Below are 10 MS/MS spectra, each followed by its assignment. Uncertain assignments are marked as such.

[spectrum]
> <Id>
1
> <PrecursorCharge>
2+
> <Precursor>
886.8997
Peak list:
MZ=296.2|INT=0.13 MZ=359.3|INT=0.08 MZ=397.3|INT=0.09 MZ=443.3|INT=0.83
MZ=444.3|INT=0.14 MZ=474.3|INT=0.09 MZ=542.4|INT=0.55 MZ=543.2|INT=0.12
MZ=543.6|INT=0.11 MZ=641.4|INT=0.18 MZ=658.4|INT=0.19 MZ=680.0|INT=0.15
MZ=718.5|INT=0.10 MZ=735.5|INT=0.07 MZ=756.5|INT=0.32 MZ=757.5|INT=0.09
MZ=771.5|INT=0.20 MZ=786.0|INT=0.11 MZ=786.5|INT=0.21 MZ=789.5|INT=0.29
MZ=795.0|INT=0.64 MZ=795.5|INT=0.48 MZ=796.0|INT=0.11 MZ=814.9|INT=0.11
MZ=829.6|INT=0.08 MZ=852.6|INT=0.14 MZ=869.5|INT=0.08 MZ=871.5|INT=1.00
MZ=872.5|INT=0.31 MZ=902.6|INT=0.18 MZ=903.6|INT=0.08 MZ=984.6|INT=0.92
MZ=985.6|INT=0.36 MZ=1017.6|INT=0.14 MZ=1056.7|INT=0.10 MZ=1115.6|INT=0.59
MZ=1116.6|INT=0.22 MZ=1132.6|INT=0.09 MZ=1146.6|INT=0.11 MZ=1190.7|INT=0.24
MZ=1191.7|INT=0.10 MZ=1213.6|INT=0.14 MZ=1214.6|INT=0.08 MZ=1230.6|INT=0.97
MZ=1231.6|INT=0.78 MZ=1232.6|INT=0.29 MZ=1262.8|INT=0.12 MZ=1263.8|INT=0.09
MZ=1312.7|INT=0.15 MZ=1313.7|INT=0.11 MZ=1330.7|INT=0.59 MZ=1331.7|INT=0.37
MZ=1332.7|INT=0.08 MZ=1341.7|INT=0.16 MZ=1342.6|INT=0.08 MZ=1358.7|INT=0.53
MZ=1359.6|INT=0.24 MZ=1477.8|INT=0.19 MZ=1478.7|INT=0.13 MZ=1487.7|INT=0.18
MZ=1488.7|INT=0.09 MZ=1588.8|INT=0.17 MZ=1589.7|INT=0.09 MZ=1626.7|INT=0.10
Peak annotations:
y2 +C[+45.9877]K 296.2
y3 +F 443.3
y4 +V 542.4
y6 +DV 756.5
y7 +D 871.5
y8 +I 984.6
y9 +M 1115.6
y10 +D 1230.6
y11 +Q 1358.7
y11++ 680.0
y12 +E 1487.7
y13 +T 1588.8
y13++ 795.0
b6 658.4
b7 +M 789.5
b8 +I 902.6
b9 +D 1017.6
b10 +D 1132.6
b12 +VV 1330.7
b13 +F 1477.8
b14 +C[+45.9877] 1626.7
y11-NH3 1341.7
y12-H2O++ 735.5
y13-H2O++ 786.0
b4-H2O 397.3
b7-H2O 771.5
b12-H2O 1312.7
y5 or b6-NH3 641.4
b11-H2O or y10-NH3 1213.6
y3 isotope 444.3
y4 isotope 543.2
y6 isotope 757.5
y7 isotope 872.5
b8 isotope 903.6
y8 isotope 985.6
y9 isotope 1116.6
b12 isotope 1331.7
y11-NH3 isotope 1342.6
y11 isotope 1359.6
b13 isotope 1478.7
y12 isotope 1488.7
y13 isotope 1589.7
Proposed sequence: AITEQDMIDDVVFC[+45.9877]K (high)
Protein match: Beta-galactosidase (Blon_2334, B7GNN6) | Position in protein: 365-379

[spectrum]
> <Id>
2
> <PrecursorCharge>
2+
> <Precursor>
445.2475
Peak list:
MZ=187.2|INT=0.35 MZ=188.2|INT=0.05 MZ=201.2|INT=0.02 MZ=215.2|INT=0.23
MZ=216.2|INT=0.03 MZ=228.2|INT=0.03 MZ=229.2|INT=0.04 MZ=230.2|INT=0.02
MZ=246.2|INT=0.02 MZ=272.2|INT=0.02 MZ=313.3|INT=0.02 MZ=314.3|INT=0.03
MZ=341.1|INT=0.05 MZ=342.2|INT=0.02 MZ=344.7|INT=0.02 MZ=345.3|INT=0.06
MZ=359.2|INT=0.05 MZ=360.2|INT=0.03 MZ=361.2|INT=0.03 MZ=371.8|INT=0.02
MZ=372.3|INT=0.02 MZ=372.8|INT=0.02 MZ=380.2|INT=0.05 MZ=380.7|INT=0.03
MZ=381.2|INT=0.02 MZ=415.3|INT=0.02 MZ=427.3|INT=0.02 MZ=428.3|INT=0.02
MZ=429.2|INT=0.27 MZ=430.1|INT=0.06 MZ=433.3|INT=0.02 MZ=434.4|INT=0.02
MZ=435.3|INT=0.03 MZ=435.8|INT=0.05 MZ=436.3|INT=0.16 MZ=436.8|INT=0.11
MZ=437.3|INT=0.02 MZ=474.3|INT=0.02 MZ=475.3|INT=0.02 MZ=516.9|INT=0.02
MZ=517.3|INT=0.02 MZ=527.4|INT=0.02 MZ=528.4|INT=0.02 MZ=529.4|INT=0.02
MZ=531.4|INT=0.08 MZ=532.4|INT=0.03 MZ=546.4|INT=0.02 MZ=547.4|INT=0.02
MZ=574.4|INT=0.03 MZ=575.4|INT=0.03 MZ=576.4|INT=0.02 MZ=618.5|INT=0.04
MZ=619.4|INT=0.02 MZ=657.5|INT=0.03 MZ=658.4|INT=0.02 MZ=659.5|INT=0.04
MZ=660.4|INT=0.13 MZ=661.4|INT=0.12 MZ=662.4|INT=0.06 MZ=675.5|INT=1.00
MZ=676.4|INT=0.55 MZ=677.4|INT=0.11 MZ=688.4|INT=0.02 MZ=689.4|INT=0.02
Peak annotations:
y2 +AR 246.2
y3 +V 345.3
y4 +W 531.4
y5 +S 618.5
y6 +G 675.5
b2 +TL 215.2
b3 +G 272.2
b4 +S 359.2
y2-H2O 228.2
y2-NH3 229.2
y6-H2O 657.5
b5-H2O 527.4
a2 187.2
prec-H2O++ 436.3
y4 isotope 532.4
y5 isotope 619.4
y6 isotope 676.4
Proposed sequence: TLGSWVAR (high)
Intensity explained: 60% | Protein match: Ribonuclease J (rnj, B7GUF4) | Position in protein: 534-541 | Order not fixed by the main ion series: T1-L2, A7-R8

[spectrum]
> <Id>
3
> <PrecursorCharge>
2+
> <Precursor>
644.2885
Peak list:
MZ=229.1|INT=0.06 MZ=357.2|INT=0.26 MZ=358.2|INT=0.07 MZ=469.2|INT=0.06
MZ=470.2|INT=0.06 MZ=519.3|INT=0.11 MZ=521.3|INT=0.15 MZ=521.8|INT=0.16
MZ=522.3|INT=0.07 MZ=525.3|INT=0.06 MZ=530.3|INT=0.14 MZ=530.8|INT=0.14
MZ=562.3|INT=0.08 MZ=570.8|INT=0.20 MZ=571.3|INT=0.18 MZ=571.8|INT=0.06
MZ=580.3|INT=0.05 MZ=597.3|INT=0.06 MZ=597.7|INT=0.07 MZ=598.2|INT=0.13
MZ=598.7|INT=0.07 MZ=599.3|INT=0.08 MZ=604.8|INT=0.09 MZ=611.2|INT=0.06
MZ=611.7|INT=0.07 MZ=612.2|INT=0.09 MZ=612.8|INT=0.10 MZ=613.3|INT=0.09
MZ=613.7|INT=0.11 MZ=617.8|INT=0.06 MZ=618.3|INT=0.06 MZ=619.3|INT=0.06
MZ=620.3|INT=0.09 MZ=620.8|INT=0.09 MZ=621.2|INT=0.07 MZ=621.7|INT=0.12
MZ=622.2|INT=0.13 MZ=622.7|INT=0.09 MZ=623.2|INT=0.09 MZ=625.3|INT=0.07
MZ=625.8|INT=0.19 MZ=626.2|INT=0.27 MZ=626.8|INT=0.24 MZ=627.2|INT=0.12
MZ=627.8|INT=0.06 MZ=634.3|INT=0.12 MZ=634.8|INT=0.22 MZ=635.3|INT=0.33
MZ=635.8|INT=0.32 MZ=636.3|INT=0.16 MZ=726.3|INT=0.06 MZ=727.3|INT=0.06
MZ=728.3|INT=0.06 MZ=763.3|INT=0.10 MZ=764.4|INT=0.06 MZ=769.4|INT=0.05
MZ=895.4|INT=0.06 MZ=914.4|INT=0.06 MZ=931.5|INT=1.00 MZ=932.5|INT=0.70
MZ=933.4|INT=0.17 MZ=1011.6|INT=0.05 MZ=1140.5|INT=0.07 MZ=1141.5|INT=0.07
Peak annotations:
y4 519.3
y6 +DE 763.3
y8 +PA 931.5
y9++ +Q 530.3
b2 +LD 229.1
b3 +Q 357.2
b5 +PA 525.3
b7 +DE 769.4
b9 +KN 1011.6
b10 +E 1140.5
b10++ 570.8
y8-NH3 914.4
b6-H2O 622.2
prec-H2O++ 635.3
b3 isotope 358.2
y8 isotope 932.5
Proposed sequence: LDQPADEKNEE (high)
Intensity explained: 40% | Protein match: Acyl-CoA synthetase (Blon_1054, B7GQR6) | Position in protein: 688-698 | Order not fixed by the main ion series: L1-D2, P4-A5, D6-E7, K8-N9

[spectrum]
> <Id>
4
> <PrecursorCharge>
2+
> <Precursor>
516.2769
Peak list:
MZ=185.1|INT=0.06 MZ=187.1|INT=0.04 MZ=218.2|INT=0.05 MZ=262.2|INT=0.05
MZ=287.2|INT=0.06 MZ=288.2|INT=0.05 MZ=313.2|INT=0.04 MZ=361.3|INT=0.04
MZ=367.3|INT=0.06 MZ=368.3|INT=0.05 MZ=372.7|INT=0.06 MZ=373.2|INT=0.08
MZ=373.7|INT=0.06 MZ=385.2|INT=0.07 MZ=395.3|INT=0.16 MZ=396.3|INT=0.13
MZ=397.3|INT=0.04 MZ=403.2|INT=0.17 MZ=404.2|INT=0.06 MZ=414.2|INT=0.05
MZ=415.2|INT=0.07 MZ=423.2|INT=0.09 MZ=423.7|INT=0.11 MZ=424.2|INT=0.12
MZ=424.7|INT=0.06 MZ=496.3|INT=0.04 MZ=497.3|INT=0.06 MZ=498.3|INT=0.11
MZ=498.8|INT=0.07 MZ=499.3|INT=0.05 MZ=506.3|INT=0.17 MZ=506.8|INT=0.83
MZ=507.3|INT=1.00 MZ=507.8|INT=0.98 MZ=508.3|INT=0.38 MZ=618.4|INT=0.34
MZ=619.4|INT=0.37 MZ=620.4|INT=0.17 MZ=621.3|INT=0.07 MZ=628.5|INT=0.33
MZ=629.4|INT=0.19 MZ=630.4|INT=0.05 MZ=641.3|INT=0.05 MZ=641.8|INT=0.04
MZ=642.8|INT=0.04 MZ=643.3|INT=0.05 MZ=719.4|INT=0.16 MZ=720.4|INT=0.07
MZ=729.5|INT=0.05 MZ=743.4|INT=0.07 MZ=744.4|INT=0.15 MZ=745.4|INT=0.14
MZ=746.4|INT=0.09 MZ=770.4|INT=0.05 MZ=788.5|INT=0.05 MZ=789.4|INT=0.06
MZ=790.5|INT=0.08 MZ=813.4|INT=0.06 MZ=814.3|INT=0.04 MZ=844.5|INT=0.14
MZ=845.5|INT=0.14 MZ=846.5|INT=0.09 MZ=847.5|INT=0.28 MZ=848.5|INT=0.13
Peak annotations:
y2 +SR 262.2
y3 +V 361.3
y6 +DAA 618.4
y7 +T 719.4
y8 +A 790.5
y9 +G 847.5
y9++ 424.2
b2 +AL 185.1
b4 +GA 313.2
b9 770.4
prec-H2O++ 507.3
y7 isotope 720.4
y9 isotope 848.5
Proposed sequence: ALGATDAAVSR (moderate)

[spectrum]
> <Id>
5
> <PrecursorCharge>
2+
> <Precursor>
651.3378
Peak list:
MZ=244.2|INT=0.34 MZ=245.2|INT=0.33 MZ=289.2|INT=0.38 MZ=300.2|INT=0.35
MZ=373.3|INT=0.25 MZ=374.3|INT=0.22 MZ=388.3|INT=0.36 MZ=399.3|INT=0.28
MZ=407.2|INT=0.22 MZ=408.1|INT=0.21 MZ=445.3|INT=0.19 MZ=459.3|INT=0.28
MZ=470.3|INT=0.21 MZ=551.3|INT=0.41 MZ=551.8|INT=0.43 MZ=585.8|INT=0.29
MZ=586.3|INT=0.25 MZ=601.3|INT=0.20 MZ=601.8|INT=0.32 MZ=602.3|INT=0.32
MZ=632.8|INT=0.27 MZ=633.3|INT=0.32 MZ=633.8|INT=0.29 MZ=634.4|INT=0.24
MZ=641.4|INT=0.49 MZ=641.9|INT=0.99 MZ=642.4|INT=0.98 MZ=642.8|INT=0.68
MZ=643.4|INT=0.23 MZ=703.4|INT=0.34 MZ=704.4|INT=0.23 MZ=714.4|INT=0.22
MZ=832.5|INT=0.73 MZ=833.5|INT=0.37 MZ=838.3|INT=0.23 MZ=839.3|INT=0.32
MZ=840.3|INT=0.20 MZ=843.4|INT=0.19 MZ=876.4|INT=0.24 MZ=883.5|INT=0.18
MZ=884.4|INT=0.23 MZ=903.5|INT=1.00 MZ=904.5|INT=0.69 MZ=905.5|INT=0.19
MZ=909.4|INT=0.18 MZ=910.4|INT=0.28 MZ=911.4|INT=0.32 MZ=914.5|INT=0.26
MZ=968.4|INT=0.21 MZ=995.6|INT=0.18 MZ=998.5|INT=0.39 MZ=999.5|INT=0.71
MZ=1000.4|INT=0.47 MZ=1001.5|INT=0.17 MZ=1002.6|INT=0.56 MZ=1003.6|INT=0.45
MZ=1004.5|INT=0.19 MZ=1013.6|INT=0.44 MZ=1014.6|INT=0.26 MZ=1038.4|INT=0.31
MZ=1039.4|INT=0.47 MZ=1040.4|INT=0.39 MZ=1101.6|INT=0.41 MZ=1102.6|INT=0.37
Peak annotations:
y2 +NR 289.2
y3 +V 388.3
y4 +A 459.3
y6 +DE 703.4
y7 +E 832.5
y8 +A 903.5
y9 +V 1002.6
y10 +V 1101.6
y10++ 551.3
b3 +TVV 300.2
b4 +V 399.3
b5 +A 470.3
b7 +ED 714.4
b8 +E 843.4
b9 +A 914.5
b10 +V 1013.6
b10-H2O 995.6
prec-H2O++ 642.4
y7 isotope 833.5
y8 isotope 904.5
y9 isotope 1003.6
b10 isotope 1014.6
Proposed sequence: TVVVAEDEAVNR (very high)
Intensity explained: 41% | Protein match: Response regulator receiver and ANTAR domain protein (Blon_1744, B7GSY9) | Position in protein: 45-56 | Order not fixed by the main ion series: T1-V2, N11-R12

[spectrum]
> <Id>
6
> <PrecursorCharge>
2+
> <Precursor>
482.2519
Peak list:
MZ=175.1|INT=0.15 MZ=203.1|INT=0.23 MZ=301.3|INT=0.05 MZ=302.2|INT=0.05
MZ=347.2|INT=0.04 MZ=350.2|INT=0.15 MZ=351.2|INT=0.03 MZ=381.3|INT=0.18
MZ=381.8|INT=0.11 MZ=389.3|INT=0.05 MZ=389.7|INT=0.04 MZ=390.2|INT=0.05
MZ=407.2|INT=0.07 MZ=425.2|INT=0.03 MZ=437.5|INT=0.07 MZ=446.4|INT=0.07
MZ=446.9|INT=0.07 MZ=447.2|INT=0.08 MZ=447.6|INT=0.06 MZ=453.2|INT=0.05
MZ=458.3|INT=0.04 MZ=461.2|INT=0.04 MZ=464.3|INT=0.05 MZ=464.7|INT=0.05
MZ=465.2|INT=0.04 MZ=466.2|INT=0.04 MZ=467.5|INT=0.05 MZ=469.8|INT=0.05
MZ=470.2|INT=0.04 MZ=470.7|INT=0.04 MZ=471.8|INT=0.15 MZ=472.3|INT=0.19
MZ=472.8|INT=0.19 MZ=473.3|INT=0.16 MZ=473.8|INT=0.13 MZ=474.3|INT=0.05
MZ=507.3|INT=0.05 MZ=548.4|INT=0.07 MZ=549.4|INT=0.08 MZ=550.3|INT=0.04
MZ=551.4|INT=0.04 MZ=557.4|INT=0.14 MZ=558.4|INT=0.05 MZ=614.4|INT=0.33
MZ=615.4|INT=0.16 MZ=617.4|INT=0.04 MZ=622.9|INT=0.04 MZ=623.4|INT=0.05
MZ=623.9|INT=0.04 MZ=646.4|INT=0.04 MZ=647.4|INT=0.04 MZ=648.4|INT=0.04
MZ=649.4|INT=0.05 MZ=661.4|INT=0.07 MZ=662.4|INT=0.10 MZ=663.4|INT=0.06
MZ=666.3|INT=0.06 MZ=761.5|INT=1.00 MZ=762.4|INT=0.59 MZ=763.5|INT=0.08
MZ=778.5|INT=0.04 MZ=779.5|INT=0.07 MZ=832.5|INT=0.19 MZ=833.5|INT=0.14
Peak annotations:
y3 +AEK 347.2
y5 +PI 557.4
y6 +G 614.4
y7 +F 761.5
y7++ 381.3
y8 +A 832.5
b2 +MA 203.1
b3 +F 350.2
b4 +G 407.2
b6 +PI 617.4
b4-H2O 389.3
a2 175.1
b3 isotope 351.2
y5 isotope 558.4
y6 isotope 615.4
y7 isotope 762.4
Proposed sequence: MAFGPIAEK (high)
Intensity explained: 51% | Protein match: Energy-dependent translational throttle protein EttA (ettA, B7GP56) | Position in protein: 91-99 | Order not fixed by the main ion series: P5-I6, A7-K9

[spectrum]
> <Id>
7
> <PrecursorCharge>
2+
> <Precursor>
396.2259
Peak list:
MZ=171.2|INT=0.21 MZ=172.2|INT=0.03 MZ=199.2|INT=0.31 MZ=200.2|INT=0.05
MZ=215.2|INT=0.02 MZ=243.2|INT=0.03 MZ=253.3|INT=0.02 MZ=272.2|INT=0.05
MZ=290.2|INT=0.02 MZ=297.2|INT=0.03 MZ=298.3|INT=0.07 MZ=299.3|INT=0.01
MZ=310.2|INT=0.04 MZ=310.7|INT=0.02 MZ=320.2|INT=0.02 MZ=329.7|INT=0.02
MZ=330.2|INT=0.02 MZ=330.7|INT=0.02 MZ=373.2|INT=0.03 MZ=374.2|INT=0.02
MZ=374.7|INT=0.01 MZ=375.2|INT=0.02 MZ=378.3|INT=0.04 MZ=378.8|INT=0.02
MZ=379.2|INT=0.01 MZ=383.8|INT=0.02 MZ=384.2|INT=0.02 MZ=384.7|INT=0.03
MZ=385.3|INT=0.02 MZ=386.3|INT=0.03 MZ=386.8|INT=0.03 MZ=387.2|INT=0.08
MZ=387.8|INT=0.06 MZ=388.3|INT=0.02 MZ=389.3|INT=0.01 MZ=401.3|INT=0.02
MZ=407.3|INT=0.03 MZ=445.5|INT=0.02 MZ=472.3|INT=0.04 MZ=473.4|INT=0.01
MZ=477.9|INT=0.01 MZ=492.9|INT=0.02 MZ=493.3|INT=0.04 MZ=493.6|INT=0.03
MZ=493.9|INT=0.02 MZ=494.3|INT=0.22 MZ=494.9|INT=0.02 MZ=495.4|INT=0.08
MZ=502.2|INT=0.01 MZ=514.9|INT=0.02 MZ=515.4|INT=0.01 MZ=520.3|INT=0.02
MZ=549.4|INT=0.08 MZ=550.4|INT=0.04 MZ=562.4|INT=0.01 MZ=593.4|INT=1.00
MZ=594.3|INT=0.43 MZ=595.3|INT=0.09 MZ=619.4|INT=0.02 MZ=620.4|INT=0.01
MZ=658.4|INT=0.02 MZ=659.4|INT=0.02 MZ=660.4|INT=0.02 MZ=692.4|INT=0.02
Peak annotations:
y3 +TMR 407.3
y4 +S 494.3
y5 +V 593.4
y5++ 297.2
b2 +VV 199.2
b3 +V 298.3
b4 +S 385.3
a2 171.2
prec-H2O++ 387.2
y5 isotope 594.3
Proposed sequence: VVVSTMR (low)

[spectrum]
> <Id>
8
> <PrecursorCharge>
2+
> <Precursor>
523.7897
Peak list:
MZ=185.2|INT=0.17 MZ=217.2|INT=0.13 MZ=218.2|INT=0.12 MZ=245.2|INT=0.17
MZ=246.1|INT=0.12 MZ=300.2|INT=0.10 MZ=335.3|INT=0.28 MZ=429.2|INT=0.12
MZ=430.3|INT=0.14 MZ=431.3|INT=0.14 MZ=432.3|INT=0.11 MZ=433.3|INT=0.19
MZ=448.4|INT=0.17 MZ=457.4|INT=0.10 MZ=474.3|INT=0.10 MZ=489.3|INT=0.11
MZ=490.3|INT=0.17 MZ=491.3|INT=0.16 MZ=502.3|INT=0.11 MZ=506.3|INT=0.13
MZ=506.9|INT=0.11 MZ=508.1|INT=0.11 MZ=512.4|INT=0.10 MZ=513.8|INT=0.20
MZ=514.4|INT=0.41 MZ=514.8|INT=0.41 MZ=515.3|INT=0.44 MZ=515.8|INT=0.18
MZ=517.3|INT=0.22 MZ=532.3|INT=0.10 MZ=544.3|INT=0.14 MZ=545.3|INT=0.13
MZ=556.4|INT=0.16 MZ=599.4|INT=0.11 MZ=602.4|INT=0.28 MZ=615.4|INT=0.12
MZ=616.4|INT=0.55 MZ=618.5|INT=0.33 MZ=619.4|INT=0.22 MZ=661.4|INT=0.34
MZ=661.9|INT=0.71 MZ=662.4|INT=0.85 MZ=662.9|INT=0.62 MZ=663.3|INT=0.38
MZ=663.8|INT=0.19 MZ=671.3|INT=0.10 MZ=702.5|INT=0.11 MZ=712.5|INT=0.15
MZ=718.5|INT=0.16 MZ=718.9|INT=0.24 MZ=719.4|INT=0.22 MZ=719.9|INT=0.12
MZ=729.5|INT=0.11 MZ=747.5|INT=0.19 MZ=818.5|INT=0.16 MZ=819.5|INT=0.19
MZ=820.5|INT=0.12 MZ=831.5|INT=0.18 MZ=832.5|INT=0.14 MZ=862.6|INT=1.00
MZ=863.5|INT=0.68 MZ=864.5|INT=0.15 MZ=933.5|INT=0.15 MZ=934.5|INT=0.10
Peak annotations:
y3 +STK 335.3
y4 +L 448.4
y6 +GL 618.5
y7 +E 747.5
y8 +D 862.6
y9 +A 933.5
b2 +LA 185.2
b3 +D 300.2
b4 +E 429.2
b6 +GL 599.4
b7 +L 712.5
y4-H2O 430.3
y7-H2O 729.5
prec-H2O++ 514.4
y8 isotope 863.5
y9 isotope 934.5
Proposed sequence: LADEGLLSTK (high)
Intensity explained: 29% | Order not fixed by the main ion series: G5-L6, S8-K10

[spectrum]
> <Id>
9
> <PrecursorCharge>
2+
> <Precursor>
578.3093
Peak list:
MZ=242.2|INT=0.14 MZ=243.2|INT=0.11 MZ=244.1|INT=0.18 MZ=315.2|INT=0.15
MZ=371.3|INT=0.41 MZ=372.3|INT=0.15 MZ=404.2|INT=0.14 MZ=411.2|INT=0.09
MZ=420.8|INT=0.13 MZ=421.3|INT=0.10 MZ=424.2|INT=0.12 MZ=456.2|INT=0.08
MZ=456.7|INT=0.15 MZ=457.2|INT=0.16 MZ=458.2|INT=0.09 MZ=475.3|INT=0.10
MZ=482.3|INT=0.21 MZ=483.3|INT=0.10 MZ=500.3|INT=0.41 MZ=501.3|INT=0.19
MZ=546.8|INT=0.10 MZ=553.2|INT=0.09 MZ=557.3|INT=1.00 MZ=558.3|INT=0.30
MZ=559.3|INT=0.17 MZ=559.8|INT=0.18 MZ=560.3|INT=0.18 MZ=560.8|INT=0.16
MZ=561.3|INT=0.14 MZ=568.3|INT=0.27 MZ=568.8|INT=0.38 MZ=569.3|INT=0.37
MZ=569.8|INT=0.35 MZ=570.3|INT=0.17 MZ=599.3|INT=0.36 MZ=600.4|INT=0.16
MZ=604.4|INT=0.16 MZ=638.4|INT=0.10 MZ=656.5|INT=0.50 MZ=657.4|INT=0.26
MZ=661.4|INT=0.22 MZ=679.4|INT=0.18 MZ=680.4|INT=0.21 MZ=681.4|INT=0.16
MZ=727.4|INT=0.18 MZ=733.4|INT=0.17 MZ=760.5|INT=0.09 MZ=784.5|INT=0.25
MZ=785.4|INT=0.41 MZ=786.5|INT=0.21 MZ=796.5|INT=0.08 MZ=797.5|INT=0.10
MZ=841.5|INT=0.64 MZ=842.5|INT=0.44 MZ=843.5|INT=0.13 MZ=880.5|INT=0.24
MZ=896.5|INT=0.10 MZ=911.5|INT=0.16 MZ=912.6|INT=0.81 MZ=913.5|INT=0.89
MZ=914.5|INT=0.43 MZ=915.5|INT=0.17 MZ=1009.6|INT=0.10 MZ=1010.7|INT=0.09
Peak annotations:
y3 +PVR 371.3
y5 +GE 557.3
y6 +V 656.5
y7 +A 727.4
y8 +G 784.5
y9 +G 841.5
y9++ 421.3
y10 +A 912.6
b3 +SGV 244.1
b4 +A 315.2
b5 +G 372.3
b8 +GAV 599.3
b10 +GE 785.4
b6-H2O 411.2
b7-H2O or y4-H2O 482.3
b7 or y4 500.3
b9-H2O or y6-H2O 638.4
prec-H2O++ 568.8
y5 isotope 558.3
b8 isotope 600.4
y6 isotope 657.4
b10 isotope 786.5
y9 isotope 842.5
Proposed sequence: SGVAGGAVGEPVR (very high)
Intensity explained: 51% | Protein match: UDP-N-acetylmuramoylalanine--D-glutamate ligase (murD, B7GQ76) | Position in protein: 259-271 | Order not fixed by the main ion series: S1-V3, G9-E10, P11-R13

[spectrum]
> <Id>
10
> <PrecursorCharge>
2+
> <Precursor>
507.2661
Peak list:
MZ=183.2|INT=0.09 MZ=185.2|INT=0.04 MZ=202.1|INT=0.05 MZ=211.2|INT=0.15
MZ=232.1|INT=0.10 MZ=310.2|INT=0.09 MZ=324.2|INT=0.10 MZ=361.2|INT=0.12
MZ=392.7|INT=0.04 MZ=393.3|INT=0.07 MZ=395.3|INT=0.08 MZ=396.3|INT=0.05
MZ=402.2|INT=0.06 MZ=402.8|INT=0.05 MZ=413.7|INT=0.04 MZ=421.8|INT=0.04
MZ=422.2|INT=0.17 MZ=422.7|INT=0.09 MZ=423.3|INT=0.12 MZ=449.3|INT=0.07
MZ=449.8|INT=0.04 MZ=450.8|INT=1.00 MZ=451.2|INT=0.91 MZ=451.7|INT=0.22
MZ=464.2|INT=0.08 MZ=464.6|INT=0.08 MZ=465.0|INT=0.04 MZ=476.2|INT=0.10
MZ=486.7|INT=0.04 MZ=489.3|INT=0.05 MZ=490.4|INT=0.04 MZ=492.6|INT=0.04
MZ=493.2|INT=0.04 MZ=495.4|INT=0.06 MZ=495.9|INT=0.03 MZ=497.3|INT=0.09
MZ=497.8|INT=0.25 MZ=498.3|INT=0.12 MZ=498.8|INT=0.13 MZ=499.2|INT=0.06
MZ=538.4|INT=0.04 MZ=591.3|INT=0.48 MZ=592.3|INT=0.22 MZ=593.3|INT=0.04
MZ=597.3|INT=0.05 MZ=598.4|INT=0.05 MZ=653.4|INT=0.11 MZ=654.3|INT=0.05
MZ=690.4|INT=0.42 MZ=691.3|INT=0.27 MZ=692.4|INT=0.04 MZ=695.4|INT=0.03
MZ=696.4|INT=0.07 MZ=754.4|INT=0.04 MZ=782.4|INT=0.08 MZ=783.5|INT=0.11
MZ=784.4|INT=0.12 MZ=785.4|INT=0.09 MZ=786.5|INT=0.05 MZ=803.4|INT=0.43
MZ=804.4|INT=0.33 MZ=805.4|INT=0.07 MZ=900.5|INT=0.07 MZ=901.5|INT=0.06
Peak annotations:
y2 +GR 232.1
y3 +E 361.2
y4 +D 476.2
y5 +D 591.3
y6 +V 690.4
y7 +L 803.4
y7++ 402.2
y8 +P 900.5
y8++ 450.8
b2 +LP 211.2
b3 +L 324.2
b4 +V 423.3
b5 +D 538.4
b6 +D 653.4
b7 +E 782.4
a2 183.2
a4 395.3
a7 754.4
prec-H2O++ 498.3
y5 isotope 592.3
b6 isotope 654.3
Proposed sequence: LPLVDDEGR (very high)
Intensity explained: 48% | Protein match: Inosine-5'-monophosphate dehydrogenase (guaB, B7GPG5) | Position in protein: 202-210 | Order not fixed by the main ion series: G8-R9

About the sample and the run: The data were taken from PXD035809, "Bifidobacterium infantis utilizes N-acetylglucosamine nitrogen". The study's record names Bifidobacterium longum subsp. infantis and Bifidobacterium longum subsp. infantis ATCC 15697 = JCM 1222 = DSM 20088. The study tests whether Bifidobacterium longum subsp. infantis can use the nitrogen in N-acetylglucosamine (NAG), an amino sugar residue of human milk oligosaccharides, as a nitrogen source. The type strain was grown in modified MRS with complex nitrogen, L-cysteine only, or L-cysteine plus NAG, in triplicate. Some cultures carried 15N-labeled NAG or 15N-labeled L-cysteine so that incorporation into the proteome could be tracked and compared. Proteins were proteolysed with trypsin. Measurements were performed with Orbitrap Fusion as the instrument. Fragments were measured at unit resolution, so match them within 0.5 m/z.